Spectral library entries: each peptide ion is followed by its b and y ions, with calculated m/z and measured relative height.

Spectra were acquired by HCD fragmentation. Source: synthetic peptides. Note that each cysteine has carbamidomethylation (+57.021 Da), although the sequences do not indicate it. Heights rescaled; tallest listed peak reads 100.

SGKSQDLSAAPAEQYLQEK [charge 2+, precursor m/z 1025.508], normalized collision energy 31
[
147.113 <4> (y1)
273.156 <11> (b3)
276.155 <10> (y2)
360.188 <13> (b4)
404.214 <14> (y3)
488.246 <14> (b5)
517.298 <19> (y4)
603.273 <24> (b6)
680.361 <17> (y5)
685.831 <2> (b14++)
716.357 <23> (b7)
767.363 <5> (b15++)
803.389 <12> (b8)
808.420 <11> (y6)
823.905 <2> (b16++)
874.427 <20> (b9)
937.463 <7> (y7)
945.464 <36> (b10)
952.455 <2> (b18++)
953.481 <6> (y17++)
1008.500 <6> (y8)
1105.552 <100> (y9)
1113.553 <2> (b12)
1176.589 <35> (y10)
1242.596 <4> (b13)
1247.627 <25> (y11)
1334.659 <42> (y12)
1370.655 <4> (b14)
1447.743 <18> (y13)
1533.718 <4> (b15)
1562.770 <9> (y14)
1646.802 <4> (b16)
1774.861 <2> (b17)
1777.860 <6> (y16)
]

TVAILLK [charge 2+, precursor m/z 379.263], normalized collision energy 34
[
147.113 <56> (y1)
201.123 <47> (b2)
260.197 <92> (y2)
272.160 <9> (b3)
328.739 <1> (y6++)
373.281 <56> (y3)
385.245 <3> (b4)
486.365 <19> (y4)
557.402 <100> (y5)
656.471 <10> (y6)
]

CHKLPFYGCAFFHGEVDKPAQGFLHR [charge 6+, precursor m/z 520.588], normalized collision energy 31
[
156.593 <15> (y2++)
175.119 <55> (y1)
298.097 <54> (b2)
309.172 <64> (y8+++)
312.178 <60> (y2)
318.668 <32> (b5++)
379.209 <26> (y6++)
392.202 <44> (b6++)
414.727 <20> (y7++)
425.262 <60> (y3)
426.192 <12> (b3)
463.254 <80> (y8++)
473.734 <19> (b7++)
502.245 <41> (b8++)
527.301 <26> (y9++)
530.943 <78> (y14+++)
539.276 <55> (b4)
572.330 <15> (y4)
579.966 <31> (y15+++)
617.778 <33> (b10++)
628.988 <27> (y16+++)
629.352 <74> (y5)
634.349 <18> (y11++)
652.667 <100> (y17+++)
706.011 <41> (y18+++)
725.018 <91> (y19+++)
727.381 <49> (y13++)
757.410 <39> (y6)
783.397 <23> (b6)
795.910 <23> (y14++)
828.448 <30> (y7)
869.445 <18> (y15++)
925.500 <42> (y8)
]

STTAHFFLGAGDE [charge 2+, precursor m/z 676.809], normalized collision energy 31
[
148.060 <100> (y1)
189.087 <6> (b2)
263.087 <60> (y2)
320.109 <26> (y3)
361.172 <1> (b4)
391.146 <9> (y4)
448.167 <17> (y5)
453.229 <1> (b8++)
481.740 <2> (b9++)
498.231 <34> (b5)
561.251 <10> (y6)
603.283 <1> (b12++)
645.299 <55> (b6)
708.320 <2> (y7)
792.367 <53> (b7)
905.452 <31> (b8)
962.473 <35> (b9)
992.447 <2> (y9)
1033.510 <21> (b10)
1090.532 <9> (b11)
1164.532 <2> (y11)
1205.559 <10> (b12)
]

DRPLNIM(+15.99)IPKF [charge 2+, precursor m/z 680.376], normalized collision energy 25
[
166.086 <2> (y1)
272.135 <10> (b2)
294.181 <6> (y2)
355.203 <3> (b6++)
391.234 <87> (y3)
428.721 <15> (b7++)
482.272 <2> (b4)
485.263 <5> (b8++)
504.318 <4> (y4)
533.789 <4> (b9++)
544.812 <3> (y9++)
596.315 <3> (b5)
597.837 <8> (b10++)
622.863 <59> (y10++)
651.353 <4> (y5)
709.399 <6> (b6)
764.438 <3> (y6)
856.435 <16> (b7)
878.480 <2> (y7)
969.519 <100> (b8)
1088.617 <10> (y9)
1194.666 <1> (b10)
]

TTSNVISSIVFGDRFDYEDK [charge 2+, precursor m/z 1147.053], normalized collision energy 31
[
147.113 <8> (y1)
203.103 <28> (b2)
262.140 <45> (y2)
391.182 <14> (y3)
404.178 <55> (b4)
503.246 <100> (b5)
554.246 <29> (y4)
616.330 <17> (b6)
895.933 <19> (y15++)
972.442 <31> (y7)
1144.491 <57> (y9)
1291.559 <66> (y10)
1390.627 <54> (y11)
1590.743 <28> (y13)
1677.776 <90> (y14)
1790.859 <23> (y15)
]

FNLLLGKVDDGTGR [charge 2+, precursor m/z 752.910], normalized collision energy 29
[
175.119 <4> (y1)
262.119 <65> (b2)
375.203 <76> (b3)
390.210 <35> (y4)
452.728 <2> (y9++)
488.287 <27> (b4)
505.237 <20> (y5)
509.270 <9> (y10++)
565.812 <15> (y11++)
601.371 <6> (b5)
620.263 <13> (y6)
622.354 <19> (y12++)
658.392 <1> (b6)
679.375 <11> (y13++)
719.332 <32> (y7)
847.427 <15> (y8)
885.556 <4> (b8)
904.448 <100> (y9)
1000.583 <6> (b9)
1017.532 <68> (y10)
1115.609 <8> (b10)
1130.616 <22> (y11)
1243.700 <7> (y12)
]

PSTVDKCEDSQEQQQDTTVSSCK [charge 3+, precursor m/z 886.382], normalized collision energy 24
[
147.113 <8> (y1)
185.092 <14> (b2)
286.140 <9> (b3)
307.143 <16> (y2)
385.208 <10> (b4)
394.175 <28> (y3)
459.205 <3> (b8++)
481.208 <100> (y4)
500.235 <20> (b5)
513.232 <7> (y9++)
516.719 <8> (b9++)
560.235 <4> (b10++)
577.261 <16> (y10++)
580.276 <21> (y5)
624.264 <16> (b11++)
628.330 <7> (b6)
641.291 <20> (y11++)
681.324 <23> (y6)
688.785 <49> (b12++)
705.812 <11> (y12++)
752.815 <43> (b13++)
769.841 <6> (y13++)
782.371 <31> (y7)
788.361 <4> (b7)
813.357 <9> (y14++)
816.844 <50> (b14++)
880.873 <19> (b15++)
897.398 <64> (y8)
917.403 <13> (b8)
938.387 <31> (b16++)
988.911 <8> (b17++)
1015.407 <6> (y17++)
1025.457 <65> (y9)
1032.430 <17> (b9)
1039.434 <5> (b18++)
1079.455 <6> (y18++)
1088.969 <15> (b19++)
1119.462 <12> (b10)
1132.485 <5> (b20++)
1136.968 <12> (y19++)
1153.515 <40> (y10)
1186.502 <10> (y20++)
1237.026 <14> (y21++)
1247.521 <17> (b11)
1280.542 <11> (y22++)
1281.574 <29> (y11)
1376.563 <24> (b12)
1410.617 <13> (y12)
1504.622 <9> (b13)
1632.681 <3> (b14)
]

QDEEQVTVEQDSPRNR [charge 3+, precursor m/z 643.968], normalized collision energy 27
[
175.119 <6> (y1)
244.093 <8> (b2)
315.178 <10> (y5++)
373.135 <3> (b3)
436.720 <7> (y7++)
501.242 <24> (y8++)
502.178 <4> (b4)
550.776 <13> (y9++)
601.300 <100> (y10++)
629.348 <7> (y5)
630.237 <4> (b5)
650.834 <52> (y11++)
714.863 <33> (y12++)
779.384 <23> (y13++)
843.906 <21> (y14++)
878.393 <3> (b15++)
901.419 <19> (y15++)
1100.544 <4> (y9)
]

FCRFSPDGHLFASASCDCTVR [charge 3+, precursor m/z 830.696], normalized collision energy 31
[
175.119 <15> (y1)
274.187 <2> (y2)
375.235 <2> (y3)
464.207 <2> (b3)
484.208 <2> (b8++)
535.266 <20> (y4)
552.738 <100> (b9++)
609.280 <39> (b10++)
611.276 <2> (b4)
650.293 <4> (y5)
682.814 <19> (b11++)
698.308 <9> (b5)
718.332 <11> (b12++)
761.848 <3> (b13++)
797.367 <2> (b14++)
896.891 <2> (y16++)
897.355 <23> (y7)
910.388 <27> (b7)
967.409 <61> (b8)
968.392 <40> (y8)
1055.424 <46> (y9)
1104.468 <15> (b9)
1126.462 <50> (y10)
1217.552 <3> (b10)
1273.530 <66> (y11)
1386.614 <18> (y12)
]